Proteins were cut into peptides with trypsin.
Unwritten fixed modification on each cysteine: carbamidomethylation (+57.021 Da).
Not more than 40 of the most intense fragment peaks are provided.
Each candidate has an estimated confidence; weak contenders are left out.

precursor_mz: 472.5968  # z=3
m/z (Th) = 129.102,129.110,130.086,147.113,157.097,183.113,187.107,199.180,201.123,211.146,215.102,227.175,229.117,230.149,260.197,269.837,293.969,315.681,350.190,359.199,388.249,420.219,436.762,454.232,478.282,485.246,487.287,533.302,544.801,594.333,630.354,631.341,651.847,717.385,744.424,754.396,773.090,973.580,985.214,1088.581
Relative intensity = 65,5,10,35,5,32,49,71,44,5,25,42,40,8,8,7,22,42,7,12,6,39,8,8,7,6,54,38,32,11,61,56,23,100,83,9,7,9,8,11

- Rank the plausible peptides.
  1. LDVDTKLNEQLK (prob. 99%)

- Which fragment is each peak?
  129.102 (y1-H2O) | 130.086 (y1-NH3) | 147.113 (y1) | 201.123 (a2) | 229.117 (b2) | 260.197 (y2) | 436.762 (y7++) | 478.282 (y8-H2O++) | 487.287 (y8++) | 544.801 (y9++) | 594.333 (y10++) | 631.341 (y5) | 651.847 (y11++) | 744.424 (y6) | 1088.581 (y9)

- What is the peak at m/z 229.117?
  The signal at m/z 229.117 is annotated b2: the first 2 residues (LD), charge 1+.

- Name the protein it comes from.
  ATP-dependent RNA helicase DDX54 (DDX54, Q8TDD1), residues 301 to 312.